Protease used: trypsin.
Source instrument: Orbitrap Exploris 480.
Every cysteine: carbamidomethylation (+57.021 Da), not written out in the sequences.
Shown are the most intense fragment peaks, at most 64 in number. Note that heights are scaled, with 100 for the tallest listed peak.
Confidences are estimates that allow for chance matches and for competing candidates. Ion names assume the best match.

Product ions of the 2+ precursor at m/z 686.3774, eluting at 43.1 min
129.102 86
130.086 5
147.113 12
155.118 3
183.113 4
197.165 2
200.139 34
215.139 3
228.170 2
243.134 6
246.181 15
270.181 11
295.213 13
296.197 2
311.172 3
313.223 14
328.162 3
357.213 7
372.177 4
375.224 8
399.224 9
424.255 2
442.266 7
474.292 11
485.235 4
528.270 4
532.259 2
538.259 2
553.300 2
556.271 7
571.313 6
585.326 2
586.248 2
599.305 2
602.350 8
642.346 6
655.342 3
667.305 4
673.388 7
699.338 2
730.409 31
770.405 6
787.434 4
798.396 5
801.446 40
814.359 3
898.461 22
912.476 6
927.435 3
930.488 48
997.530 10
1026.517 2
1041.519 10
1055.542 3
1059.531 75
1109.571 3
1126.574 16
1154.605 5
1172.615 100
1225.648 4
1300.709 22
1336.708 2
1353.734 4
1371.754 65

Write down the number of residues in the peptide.
13 residues.

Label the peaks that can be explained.
y1 +K at 147.113, y2 +V at 246.181, y3 +E at 375.224, y4 +V at 474.292, y5 +Q at 602.350, y6 +A at 673.388, y7 +G at 730.409, y8 +A at 801.446, y9 +E at 930.488, y10 +E at 1059.531, y11 +L at 1172.615, y12 +K at 1300.709, b2 +AK at 200.139, b3 +L at 313.223, b4 +E at 442.266, b5 +E at 571.313, b6 +A at 642.346, b8 +GA at 770.405, b9 +Q at 898.461, b10 +V at 997.530, b11 +E at 1126.574, b12 +V at 1225.648, y1-H2O at 129.102, y1-NH3 at 130.086, y2-H2O at 228.170, y3-H2O at 357.213, y5-NH3 at 585.326, y9-H2O at 912.476, y10-H2O at 1041.519, y11-H2O at 1154.605, b2-NH3 at 183.113, b3-H2O at 295.213, b3-NH3 at 296.197, b4-H2O at 424.255, b5-H2O at 553.300, prec at 1371.754, int. LE-CO at 215.139, int. LE at 243.134, int. AGAQ at 328.162, int. LEE at 372.177

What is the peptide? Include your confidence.
AKLEEAGAQVEVK (confidence 0.99)

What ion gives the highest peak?
The m/z 1172.615 peak is y11, meaning the last 11 residues (LEEAGAQVEVK), charge 1+.

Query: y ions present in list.
y1, y2, y3, y4, y5, y6, y7, y8, y9, y10, y11 and y12.

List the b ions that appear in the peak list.
b2, b3, b4, b5, b6, b8, b9, b10, b11 and b12.